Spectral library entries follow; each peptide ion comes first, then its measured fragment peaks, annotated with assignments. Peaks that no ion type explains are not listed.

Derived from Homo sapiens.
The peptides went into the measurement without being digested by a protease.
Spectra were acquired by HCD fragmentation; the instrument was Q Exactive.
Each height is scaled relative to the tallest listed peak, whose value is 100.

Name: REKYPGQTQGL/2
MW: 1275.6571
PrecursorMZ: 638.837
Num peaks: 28
101.071 19 Imm-Q
132.102 28 y1
230.114 35 internal QT
283.140 21 internal PGQ
286.151 16 b2
299.171 20 y3-H2O
300.155 8 y3-NH3
317.180 16 y3
414.247 30 b3
418.231 20 y4
471.746 14 b8-H2O++
472.242 9 b8-NH3++
535.773 27 b9-H2O++
536.273 37 b9-NH3++
544.779 62 b9++
549.316 14 a4
559.299 23 b4-H2O
564.285 16 b10-H2O++
573.291 32 b10++
577.310 91 b4
630.327 100 precursor-NH3++
700.362 64 y7
731.381 7 b6
859.436 49 b7
863.428 9 y8
932.501 8 a8
942.478 15 b8-H2O
960.491 9 b8
Estimated confidence: almost certain, 99%

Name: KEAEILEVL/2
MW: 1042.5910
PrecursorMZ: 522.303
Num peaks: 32
84.045 5 Imm-E-H2O
84.081 9 Imm-K-NH3
86.097 100 Imm-L/I
102.055 20 Imm-E
132.102 74 y1
173.092 8 internal EA-CO
201.087 7 internal EA
201.123 3 internal EV-CO
229.118 4 internal EV
231.170 32 y2
240.134 2 b2-H2O
243.134 8 internal EI
258.144 2 b2
314.171 3 internal AEI
342.202 3 y3-H2O
342.699 2 b6++
356.218 3 internal EIL
407.221 2 b7++
427.253 2 internal AEIL
440.213 2 b4-H2O
443.213 2 internal EAEI
458.223 3 b4
543.313 3 a5
553.299 3 b5-H2O
571.308 23 b5
656.397 3 a6
666.377 2 b6-H2O
684.392 21 b6
785.435 4 a7
795.417 4 b7-H2O
813.434 67 b7
912.503 18 b8
Estimated confidence: almost certain, 99%

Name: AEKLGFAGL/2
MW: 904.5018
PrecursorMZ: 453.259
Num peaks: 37
84.081 23 Imm-K-NH3
86.097 100 Imm-L/I
102.055 16 Imm-E
120.081 26 Imm-F
129.066 5 internal AG
132.102 93 y1
171.113 8 y2-H2O
173.092 57 a2
189.123 99 y2
201.087 31 b2
205.097 4 internal GF
219.113 5 internal FA
260.161 12 y3
276.134 8 internal GFA
318.181 6 internal LGF
329.182 4 b3
333.154 4 internal GFAG
359.203 3 b7++
389.220 9 y4-H2O
407.232 2 y4
424.255 7 b4-H2O
442.268 7 b4
446.277 5 internal KLGF
464.250 4 y5
499.287 6 b5
577.335 5 y6
618.357 3 a6
628.341 5 b6-H2O
646.354 15 b6
689.397 3 a7
699.384 5 b7-H2O
705.429 64 y7
717.393 17 b7
756.407 5 b8-H2O
774.414 20 b8
816.457 3 y8-H2O
834.475 12 y8
Estimated confidence: almost certain, 99%

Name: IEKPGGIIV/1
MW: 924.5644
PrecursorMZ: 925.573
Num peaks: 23
70.065 2 Imm-P
72.080 2 Imm-V
84.080 5 Imm-K-NH3
86.096 6 Imm-L/I
212.103 3 internal PGG
243.133 2 b2
325.187 30 internal PGGI
340.199 2 internal KPGG
438.272 30 internal PGGII
468.286 2 b4
508.282 2 b5-NH3
525.308 2 b5
555.351 100 y6
564.318 3 b6-H2O
582.324 8 b6
667.416 4 a7
677.397 3 b7-H2O
683.444 27 y7
695.408 28 b7
780.501 3 a8
808.492 22 b8
812.490 3 y8
907.567 3 precursor-H2O
Estimated confidence: almost certain, 99%

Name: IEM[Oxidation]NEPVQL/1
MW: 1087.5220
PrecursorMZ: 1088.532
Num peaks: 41
86.097 4 Imm-L/I
169.134 5 internal PV-CO
197.128 6 internal PV
228.134 3 internal VQ
242.150 9 y2-H2O
243.134 9 b2
244.094 4 internal NE
260.161 24 y2
262.085 9 internal M[Oxidation]N
277.085 3 internal EM[Oxidation]
325.187 26 internal PVQ
359.228 3 y3
373.116 3 internal EM[Oxidation]N-H2O
390.169 9 b3
391.128 19 internal EM[Oxidation]N
438.273 4 y4-H2O
439.255 9 y4-NH3
440.212 2 b4-CH4SO
456.282 100 y4
488.183 2 internal M[Oxidation]NEP
504.212 10 b4
520.171 10 internal EM[Oxidation]NE
567.317 3 y5-H2O
569.256 10 b5-CH4SO
585.328 5 y5
605.260 9 a5
615.243 7 b5-H2O
616.230 11 b5-NH3
633.255 55 b5
699.369 2 y6
730.311 5 b6
801.383 2 a7
811.361 3 b7-H2O
812.347 3 b7-NH3
829.375 19 b7
846.405 5 y7
893.439 4 b8-CH4SO
940.409 4 b8-NH3
957.431 11 b8
1024.535 5 precursor-CH4SO
1070.518 5 precursor-H2O
Estimated confidence: almost certain, 99%